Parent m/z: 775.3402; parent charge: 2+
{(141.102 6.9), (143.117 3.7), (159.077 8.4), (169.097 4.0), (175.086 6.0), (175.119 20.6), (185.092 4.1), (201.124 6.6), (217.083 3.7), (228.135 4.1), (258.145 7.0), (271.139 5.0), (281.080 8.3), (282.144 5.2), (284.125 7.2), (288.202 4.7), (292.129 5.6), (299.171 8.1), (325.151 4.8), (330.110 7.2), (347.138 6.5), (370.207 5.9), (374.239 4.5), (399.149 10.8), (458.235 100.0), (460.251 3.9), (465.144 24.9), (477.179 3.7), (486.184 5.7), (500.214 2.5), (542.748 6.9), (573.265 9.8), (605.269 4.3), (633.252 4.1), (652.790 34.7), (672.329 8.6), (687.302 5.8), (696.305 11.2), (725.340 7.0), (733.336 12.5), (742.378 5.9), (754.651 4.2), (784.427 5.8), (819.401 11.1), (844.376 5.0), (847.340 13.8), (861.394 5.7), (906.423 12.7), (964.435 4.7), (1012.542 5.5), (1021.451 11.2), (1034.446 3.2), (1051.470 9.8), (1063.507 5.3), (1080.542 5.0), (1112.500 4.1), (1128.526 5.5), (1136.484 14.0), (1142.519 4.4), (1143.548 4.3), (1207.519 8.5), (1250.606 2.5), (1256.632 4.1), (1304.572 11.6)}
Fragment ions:
* 175.119 = y1+
* 458.235 = y4+
* 573.265 = y5+
* 672.329 = y6+
* 819.401 = y7+
* 906.423 = y8+
* 1021.451 = y9+
* 1136.484 = y10+
* 1207.519 = y11+
* 1304.572 = y12+
* 652.790 = y12++
* 696.305 = y13++
* 159.077 = b2+
* 687.302 = y13-H2O++
* 325.151 = b4-H2O+
* 141.102 = internal-PA-CO
* 169.097 = internal-PA
* 185.092 = internal-SP
* 284.125 = internal-PAD
* 399.149 = internal-PADD
* 486.184 = internal-PADDS
* 633.252 = internal-PADDSF
Best candidate: SASPADDSFVDPGER (prob. 99%)
Modified residues: none; Formula: C64H96N18O27; Theoretical neutral mass: 1548.6692 Da; Mass error: -2.2 ppm; Matched intensity: 55%; Backbone bonds with an ion: 11 of 14; Precursor neutral mass: 1548.666 Da; Order not fixed by the main ion series: S1-A2, P12-E14

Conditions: This sample is of Homo sapiens origin. A COFRADIC protocol is applied to enrich ubiquitinated peptides from a native human Jurkat cell lysate and map endogenous ubiquitination sites without tagged ubiquitin or remnant antibodies. A single lysate was processed and its COFRADIC fractions were analysed separately by LC-MS/MS. Protein amino groups acetylated, ubiquitin removed by USP2 catalytic core, freed lysine amines chemically tagged; ubiquitinated peptides isolated by COFRADIC fractionation; LC-MS/MS on Q Exactive. Recorded for this sample: run type: fraction series; strain: Jurkat; material: cell lysate; extract: ubiquitinated peptides (COFRADIC enrichment); method: Q Exactive. Method used for fragmentation: HCD.